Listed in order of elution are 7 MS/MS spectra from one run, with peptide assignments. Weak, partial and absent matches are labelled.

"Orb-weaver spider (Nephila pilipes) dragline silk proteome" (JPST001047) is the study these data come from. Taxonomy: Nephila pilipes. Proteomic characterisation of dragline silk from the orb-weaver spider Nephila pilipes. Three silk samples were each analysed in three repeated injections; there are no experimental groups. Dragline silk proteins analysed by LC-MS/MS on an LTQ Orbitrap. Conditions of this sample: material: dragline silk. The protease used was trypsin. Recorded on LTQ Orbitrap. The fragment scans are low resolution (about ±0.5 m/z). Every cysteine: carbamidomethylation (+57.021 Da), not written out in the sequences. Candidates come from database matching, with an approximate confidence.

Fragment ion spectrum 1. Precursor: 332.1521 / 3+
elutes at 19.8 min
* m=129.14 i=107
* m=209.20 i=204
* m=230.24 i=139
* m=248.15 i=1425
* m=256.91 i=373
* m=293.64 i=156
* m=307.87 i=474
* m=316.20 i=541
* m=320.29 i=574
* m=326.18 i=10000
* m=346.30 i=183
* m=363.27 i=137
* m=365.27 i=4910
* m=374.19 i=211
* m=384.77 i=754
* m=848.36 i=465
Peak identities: {"y(2)": 248.15, "y(3)": 363.27, "y(5)²⁺": 316.20, "y(6)²⁺": 384.77, "y(6)³⁺": 256.91, "b(6)²⁺": 374.19, "b(7)": 848.36, "y(1)-H2O": 129.14, "b(2)-H2O": 209.20, "b(6)-H2O²⁺": 365.27, "p-H2O³⁺": 326.18}
Likeliest peptide: EPHMHDTK (prob. 99%)
Monoisotopic mass: 993.4338 Da
Matched intensity: 93%
Protein's organism: Nephila pilipes
Neutral mass: 993.434 Da

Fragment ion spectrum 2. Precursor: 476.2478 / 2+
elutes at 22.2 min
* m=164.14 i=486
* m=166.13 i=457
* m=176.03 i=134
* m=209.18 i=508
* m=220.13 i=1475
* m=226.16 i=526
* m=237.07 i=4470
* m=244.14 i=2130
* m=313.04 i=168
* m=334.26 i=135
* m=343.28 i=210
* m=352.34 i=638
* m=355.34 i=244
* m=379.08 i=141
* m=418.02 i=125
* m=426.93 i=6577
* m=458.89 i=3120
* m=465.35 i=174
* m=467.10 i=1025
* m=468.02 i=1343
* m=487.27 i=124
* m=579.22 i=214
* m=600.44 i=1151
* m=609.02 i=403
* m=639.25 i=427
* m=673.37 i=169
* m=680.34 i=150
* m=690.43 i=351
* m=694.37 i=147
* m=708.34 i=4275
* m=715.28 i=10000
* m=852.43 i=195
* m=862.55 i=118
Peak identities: {"y(2)": 244.14, "y(5)": 600.44, "b(3)": 352.34, "b(5)": 579.22, "b(6)": 708.34, "y(2)-H2O": 226.16, "y(3)-H2O": 355.34, "b(6)-H2O": 690.43, "a(2)": 237.07, "p-H2O²⁺": 467.10}
Likeliest peptide: YTSRAEPK (prob. 90%)
Monoisotopic mass: 950.4821 Da
Matched intensity: 36%
Neutral mass: 950.481 Da

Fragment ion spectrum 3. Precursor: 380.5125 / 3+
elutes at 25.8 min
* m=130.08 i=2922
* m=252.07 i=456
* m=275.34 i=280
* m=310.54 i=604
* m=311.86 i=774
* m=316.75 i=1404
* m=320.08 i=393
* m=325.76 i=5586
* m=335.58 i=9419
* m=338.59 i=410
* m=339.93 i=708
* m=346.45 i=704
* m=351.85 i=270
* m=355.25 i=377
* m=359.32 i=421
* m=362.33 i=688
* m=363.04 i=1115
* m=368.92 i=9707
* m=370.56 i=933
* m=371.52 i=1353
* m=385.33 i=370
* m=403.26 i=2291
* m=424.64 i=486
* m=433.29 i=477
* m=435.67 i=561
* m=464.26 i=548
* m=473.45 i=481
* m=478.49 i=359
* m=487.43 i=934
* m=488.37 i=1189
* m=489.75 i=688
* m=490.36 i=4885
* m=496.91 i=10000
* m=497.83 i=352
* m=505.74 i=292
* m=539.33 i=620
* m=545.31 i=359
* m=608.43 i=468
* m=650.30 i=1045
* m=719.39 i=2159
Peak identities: {"y(2)": 275.34, "y(3)": 403.26, "y(4)": 490.36, "b(2)": 252.07, "b(4)": 464.26, "b(5)": 650.30, "b(5)²⁺": 325.76, "b(6)²⁺": 368.92, "b(7)²⁺": 433.29, "b(8)²⁺": 496.91, "y(1)-NH3": 130.08, "y(3)-H2O": 385.33, "b(5)-H2O²⁺": 316.75, "b(6)-H2O": 719.39, "b(8)-H2O²⁺": 488.37}
Likeliest peptide: NHPDWSQQK (prob. 99%)
Monoisotopic mass: 1138.5156 Da
Matched intensity: 65%
Protein's organism: Nephila pilipes
Neutral mass: 1138.516 Da

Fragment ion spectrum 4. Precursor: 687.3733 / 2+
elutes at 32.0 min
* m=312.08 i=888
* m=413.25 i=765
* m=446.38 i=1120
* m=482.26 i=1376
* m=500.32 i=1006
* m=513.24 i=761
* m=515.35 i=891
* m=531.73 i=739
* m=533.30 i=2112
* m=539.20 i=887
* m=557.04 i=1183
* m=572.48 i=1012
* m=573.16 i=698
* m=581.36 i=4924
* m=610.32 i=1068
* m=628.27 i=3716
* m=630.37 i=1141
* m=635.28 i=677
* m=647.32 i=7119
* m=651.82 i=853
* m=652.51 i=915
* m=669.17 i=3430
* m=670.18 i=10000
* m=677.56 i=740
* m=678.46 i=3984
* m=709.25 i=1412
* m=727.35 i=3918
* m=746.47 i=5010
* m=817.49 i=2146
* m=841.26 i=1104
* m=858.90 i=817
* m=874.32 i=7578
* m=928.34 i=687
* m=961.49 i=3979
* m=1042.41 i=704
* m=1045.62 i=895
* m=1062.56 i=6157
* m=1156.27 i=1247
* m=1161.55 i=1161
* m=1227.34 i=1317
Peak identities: {"y(4)": 446.38, "y(5)": 533.30, "y(6)": 647.32, "y(7)": 746.47, "y(8)": 817.49, "y(9)": 874.32, "y(10)": 961.49, "y(11)": 1062.56, "y(11)²⁺": 531.73, "y(12)": 1161.55, "y(12)²⁺": 581.36, "b(3)": 312.08, "b(4)": 413.25, "b(5)": 500.32, "b(6)": 557.04, "b(7)": 628.27, "b(8)": 727.35, "b(9)": 841.26, "b(10)": 928.34, "b(11)": 1042.41, "y(5)-H2O": 515.35, "y(6)-NH3": 630.37, "y(11)-NH3": 1045.62, "y(12)-H2O²⁺": 572.48, "b(5)-H2O": 482.26, "b(6)-H2O": 539.20, "b(7)-H2O": 610.32, "b(8)-H2O": 709.25, "p-H2O²⁺": 678.46}
Likeliest peptide: VLVTSGAVNSNNAK (prob. 99%)
Monoisotopic mass: 1372.7310 Da
Matched intensity: 76%
Protein's organism: Nephila pilipes
Neutral mass: 1372.732 Da

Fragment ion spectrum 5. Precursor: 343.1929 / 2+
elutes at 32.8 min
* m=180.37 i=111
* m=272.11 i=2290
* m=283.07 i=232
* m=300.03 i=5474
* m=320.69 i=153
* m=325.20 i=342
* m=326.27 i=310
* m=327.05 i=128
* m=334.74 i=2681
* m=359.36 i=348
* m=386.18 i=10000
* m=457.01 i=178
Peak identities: none
Likeliest peptide: no confident match
Neutral mass: 684.371 Da

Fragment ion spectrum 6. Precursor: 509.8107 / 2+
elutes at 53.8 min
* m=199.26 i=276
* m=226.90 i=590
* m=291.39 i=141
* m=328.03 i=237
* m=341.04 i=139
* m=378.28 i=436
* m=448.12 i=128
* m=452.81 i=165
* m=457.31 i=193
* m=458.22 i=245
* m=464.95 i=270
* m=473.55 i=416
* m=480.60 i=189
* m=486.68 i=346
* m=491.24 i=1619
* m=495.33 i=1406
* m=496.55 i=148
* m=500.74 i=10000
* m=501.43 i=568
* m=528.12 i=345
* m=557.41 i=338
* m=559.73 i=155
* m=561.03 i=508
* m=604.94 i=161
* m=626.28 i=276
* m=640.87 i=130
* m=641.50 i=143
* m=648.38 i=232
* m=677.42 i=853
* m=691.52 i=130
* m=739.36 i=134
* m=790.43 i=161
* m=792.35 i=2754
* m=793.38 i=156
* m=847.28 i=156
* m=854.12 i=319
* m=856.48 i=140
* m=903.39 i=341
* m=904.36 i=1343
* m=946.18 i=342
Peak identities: {"y(4)": 378.28, "y(5)": 491.24, "y(8)": 792.35, "b(2)": 226.90, "b(3)": 328.03, "b(5)": 528.12, "p-H2O²⁺": 500.74, "y(8) iso1": 793.38}
Likeliest peptide: LLTSIISGSK (prob. 80%); or other (prob. 20%)
Neutral mass: 1017.607 Da

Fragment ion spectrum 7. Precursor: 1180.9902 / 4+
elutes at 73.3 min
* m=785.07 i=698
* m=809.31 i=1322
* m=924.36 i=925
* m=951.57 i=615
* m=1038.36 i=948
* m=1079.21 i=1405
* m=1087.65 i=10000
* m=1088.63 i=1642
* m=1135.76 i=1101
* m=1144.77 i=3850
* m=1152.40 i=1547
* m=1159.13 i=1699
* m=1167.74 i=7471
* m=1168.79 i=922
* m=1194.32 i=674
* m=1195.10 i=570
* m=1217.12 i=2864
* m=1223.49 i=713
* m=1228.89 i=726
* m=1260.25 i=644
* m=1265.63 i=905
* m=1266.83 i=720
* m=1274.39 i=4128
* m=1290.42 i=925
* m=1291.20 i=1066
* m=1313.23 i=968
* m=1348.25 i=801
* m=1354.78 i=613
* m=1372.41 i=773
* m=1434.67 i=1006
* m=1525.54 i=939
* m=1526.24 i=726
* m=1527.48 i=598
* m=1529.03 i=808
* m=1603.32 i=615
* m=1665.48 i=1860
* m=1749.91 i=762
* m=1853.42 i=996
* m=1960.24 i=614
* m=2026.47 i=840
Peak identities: {"y(6)": 809.31, "y(7)": 924.36, "y(8)": 1038.36, "y(9)": 1152.40, "y(10)": 1223.49, "y(18)²⁺": 1087.65, "y(19)²⁺": 1167.74, "y(20)²⁺": 1217.12, "y(21)²⁺": 1290.42, "y(22)²⁺": 1354.78, "y(23)²⁺": 1434.67, "y(25)²⁺": 1529.03, "b(14)": 1665.48, "b(19)²⁺": 1144.77, "b(20)²⁺": 1194.32, "b(21)²⁺": 1274.39, "b(29)²⁺": 1749.91, "b(19)-H2O²⁺": 1135.76, "b(21)-H2O²⁺": 1265.63}
Likeliest peptide: NSINCPVCQCDGPYGMCQFVCPPQNCQLLANNDPNCQYK (prob. 90%)
Monoisotopic mass: 4719.9249 Da
Matched intensity: 70%
Protein's organism: Nephila pilipes
Neutral mass: 4719.932 Da